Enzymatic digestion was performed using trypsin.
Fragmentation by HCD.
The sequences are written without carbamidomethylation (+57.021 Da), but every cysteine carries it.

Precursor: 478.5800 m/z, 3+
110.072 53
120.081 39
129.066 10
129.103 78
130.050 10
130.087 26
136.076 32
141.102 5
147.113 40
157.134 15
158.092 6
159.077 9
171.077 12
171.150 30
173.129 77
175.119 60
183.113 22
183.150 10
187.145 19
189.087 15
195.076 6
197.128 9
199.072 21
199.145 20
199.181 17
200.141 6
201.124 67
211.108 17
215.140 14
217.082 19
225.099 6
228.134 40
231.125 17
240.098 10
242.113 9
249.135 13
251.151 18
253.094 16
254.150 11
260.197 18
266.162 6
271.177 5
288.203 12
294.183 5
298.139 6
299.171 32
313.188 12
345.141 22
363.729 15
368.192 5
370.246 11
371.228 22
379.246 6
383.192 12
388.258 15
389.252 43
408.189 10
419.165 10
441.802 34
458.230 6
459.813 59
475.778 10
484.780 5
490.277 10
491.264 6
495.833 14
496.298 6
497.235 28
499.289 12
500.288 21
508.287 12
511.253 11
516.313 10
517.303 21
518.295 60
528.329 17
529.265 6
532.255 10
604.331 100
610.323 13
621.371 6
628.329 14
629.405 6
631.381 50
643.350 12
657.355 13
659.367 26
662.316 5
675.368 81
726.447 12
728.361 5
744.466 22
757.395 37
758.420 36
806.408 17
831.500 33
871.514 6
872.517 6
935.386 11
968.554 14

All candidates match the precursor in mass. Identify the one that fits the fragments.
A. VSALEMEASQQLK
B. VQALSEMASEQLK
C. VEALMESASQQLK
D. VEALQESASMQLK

B fits best.

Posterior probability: 99%
Peak labels:
604.331 y5
675.368 y6
129.103 y1-H2O
228.134 b2
147.113 y1
299.171 b3
130.087 y1-NH3
371.228 y3-NH3
345.141 int. SEQ
517.303 y4
260.197 y2
806.408 y7
211.108 b2-NH3
388.258 y3
628.329 b6
657.355 y6-H2O
610.323 b6-H2O
313.188 int. QAL
499.289 b5
370.246 y3-H2O
200.141 a2
271.177 a3